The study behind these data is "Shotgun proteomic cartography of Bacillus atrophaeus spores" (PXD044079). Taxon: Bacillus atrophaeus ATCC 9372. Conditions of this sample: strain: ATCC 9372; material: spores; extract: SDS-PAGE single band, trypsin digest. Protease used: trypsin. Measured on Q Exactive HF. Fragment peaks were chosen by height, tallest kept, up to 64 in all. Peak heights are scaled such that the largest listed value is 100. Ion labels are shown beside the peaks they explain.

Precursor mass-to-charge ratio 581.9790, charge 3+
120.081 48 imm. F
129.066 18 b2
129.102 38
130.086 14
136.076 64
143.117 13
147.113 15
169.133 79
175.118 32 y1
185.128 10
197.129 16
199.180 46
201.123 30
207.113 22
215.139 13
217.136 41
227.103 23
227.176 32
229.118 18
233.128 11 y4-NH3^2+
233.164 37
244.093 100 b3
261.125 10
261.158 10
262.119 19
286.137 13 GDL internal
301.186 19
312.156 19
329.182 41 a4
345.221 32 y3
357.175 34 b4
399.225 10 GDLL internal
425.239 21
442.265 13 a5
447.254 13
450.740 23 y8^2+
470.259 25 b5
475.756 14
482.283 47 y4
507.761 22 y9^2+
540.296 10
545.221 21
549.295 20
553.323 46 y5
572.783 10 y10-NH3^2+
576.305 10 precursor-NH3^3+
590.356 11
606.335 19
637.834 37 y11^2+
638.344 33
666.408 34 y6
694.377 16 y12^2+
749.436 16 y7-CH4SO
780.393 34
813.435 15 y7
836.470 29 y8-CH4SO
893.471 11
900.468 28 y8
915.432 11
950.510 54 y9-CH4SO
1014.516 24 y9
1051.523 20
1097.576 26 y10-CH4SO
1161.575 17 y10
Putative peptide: AGDLLIFNSM(ox)LAHGIR - secure, 99%
Modified residues: oxidation on M10
Theoretical neutral mass: 1742.9138 Da
Precursor mass error: +0.8 ppm
Matched intensity: 50%
Bonds covered: 13 of 15
Source protein: Phytanoyl-CoA dioxygenase (BATR1942_20830, A0ABM5M4N1)
Protein positions: 215-230
Measured neutral mass: 1742.915 Da
Order not shown by the fragments: A1-G2, G14-I15